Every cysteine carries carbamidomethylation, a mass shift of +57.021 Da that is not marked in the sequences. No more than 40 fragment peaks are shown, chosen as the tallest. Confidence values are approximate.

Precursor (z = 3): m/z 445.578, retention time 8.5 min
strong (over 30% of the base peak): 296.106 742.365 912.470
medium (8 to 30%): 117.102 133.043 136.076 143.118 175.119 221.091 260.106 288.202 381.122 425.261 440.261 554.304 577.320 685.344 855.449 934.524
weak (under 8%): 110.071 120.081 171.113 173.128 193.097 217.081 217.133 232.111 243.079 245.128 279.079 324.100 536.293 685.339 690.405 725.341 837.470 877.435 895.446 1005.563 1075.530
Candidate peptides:
  ISEAPFLHPAPR, probability 0.99
Modified residues: none
Matched intensity: 20%
Bond coverage: 7 of 11
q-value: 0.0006
Neutral mass: 1333.712 Da
Labelled peaks:
mz,ion
110.071,immonium H
120.081,immonium F
173.128,a2
175.119,y1
440.261,y4
577.320,y5
690.405,y6
837.470,y7
934.524,y8
1005.563,y9

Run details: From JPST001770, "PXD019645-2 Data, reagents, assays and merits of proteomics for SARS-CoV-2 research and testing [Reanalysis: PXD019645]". Enzymatic digestion was performed using trypsin. Mass spectrometer used: Orbitrap Fusion Lumos.